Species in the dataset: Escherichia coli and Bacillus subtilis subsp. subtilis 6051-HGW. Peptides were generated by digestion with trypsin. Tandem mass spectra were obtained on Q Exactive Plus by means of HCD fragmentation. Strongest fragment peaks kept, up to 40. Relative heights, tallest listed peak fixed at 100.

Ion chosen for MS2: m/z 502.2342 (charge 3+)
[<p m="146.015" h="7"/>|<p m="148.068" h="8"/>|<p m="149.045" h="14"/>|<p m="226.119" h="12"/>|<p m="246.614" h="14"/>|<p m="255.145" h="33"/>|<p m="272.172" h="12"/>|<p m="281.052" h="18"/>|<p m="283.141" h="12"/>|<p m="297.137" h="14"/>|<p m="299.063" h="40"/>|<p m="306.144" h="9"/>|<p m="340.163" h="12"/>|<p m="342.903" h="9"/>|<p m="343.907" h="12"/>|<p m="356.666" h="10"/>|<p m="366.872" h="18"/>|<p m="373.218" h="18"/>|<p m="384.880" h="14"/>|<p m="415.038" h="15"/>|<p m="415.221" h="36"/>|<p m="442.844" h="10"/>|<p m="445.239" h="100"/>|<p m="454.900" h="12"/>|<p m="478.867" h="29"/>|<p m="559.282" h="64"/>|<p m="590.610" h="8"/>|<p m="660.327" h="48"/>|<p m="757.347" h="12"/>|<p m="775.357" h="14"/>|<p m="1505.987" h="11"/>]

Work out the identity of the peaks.
272.172: y2
373.218: y3
559.282: y5
660.327: y6
775.357: y7
226.119: b2
340.163: b3
255.145: y2-NH3
757.347: y7-H2O

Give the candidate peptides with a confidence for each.
PQNSTTTDTGETPR
Probability correct: 0.99
Lower-ranked matches: none

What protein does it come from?
Colicin I receptor (cirA, P17315, Escherichia coli), residues 215 to 228.

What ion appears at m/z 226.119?
You are looking at b2 at m/z 226.119, which corresponds to the first 2 residues (PQ), charge 1+.

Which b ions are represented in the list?
b2 and b3.